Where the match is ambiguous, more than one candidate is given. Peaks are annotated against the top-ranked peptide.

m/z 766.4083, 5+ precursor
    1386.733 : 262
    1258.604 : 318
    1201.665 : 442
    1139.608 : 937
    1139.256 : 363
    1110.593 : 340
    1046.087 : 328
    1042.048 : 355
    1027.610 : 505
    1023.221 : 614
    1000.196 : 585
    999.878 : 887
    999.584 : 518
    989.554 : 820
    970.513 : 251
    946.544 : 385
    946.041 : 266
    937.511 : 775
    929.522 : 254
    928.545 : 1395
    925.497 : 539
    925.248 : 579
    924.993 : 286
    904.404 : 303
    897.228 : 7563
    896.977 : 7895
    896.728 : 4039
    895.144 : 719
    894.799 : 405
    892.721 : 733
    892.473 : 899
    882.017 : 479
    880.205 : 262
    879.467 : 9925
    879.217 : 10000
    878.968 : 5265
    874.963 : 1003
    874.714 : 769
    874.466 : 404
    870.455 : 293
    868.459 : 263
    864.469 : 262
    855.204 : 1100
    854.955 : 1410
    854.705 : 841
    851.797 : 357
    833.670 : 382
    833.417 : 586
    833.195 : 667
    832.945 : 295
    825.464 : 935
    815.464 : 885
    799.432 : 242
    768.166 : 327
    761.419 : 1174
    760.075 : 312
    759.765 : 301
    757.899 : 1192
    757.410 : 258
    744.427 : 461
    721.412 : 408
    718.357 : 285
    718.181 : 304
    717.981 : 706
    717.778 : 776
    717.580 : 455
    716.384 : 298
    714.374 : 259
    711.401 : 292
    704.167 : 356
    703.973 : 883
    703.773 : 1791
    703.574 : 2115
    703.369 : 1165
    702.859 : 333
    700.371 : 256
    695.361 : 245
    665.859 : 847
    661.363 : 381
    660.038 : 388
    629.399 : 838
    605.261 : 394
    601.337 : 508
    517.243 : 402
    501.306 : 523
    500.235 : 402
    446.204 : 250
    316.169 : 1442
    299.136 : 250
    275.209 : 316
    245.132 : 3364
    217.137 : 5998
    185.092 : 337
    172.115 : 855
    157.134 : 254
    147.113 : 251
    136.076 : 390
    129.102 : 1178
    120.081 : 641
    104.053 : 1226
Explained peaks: y8 (864.469); y12++ (661.363); y14++ (761.419); y15++ (825.464); y16++ (882.017); y17++ (946.041); y18++ (989.554); y18+++ (660.038); y19++ (1046.087); y20+++ (721.412); y21+++ (759.765); y23+++ (851.797); y24+++ (894.799); y25+++ (937.511); y26+++ (970.513); y28+++ (1023.221); y31+++ (1139.256); y32^5 (703.369); y33^5 (717.580); b2 (245.132); b3 (316.169); b12-NH3 (1258.604); b13-H2O++ (702.859); a2 (217.137); internal PSN (299.136); internal PSNF (446.204); internal PSNFA (517.243); imm. M (104.053); imm. F (120.081); y32^5 M+1 (703.574); y32^5 M+2 (703.773); y32^5 M+3 (703.973); y33^5 M+1 (717.778); y33^5 M+2 (717.981); y33^5 M+3 (718.181); y17++ M+1 (946.544)
Peptide candidates:
1. MLAPSNFASVKEFEDALSQLKTVMGRIPTPHTGVR (prob. 99%)
Mods: none; Calculated mass: 3826.9862 Da; Intensity explained: 29%; Source protein: Uncharacterized protein (Amuc_1731, B2UMJ3); Measured neutral mass: 3827.005 Da; Stretches of unproven order: M1-L2, S5-F7, A8-S9, F13-E14, T22-V23, M24-I27, P28-R35

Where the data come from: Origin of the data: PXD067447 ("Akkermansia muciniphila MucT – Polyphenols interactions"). The sample originates from Akkermansia muciniphila ATCC BAA-835. Conditions of this sample: strain: MucT (ATCC BAA-835); material: cells; medium: basal medium; treatment: vehicle control; time: 21 h. Protease used: trypsin. Fragment spectra were generated by HCD and measured on Orbitrap Exploris 480.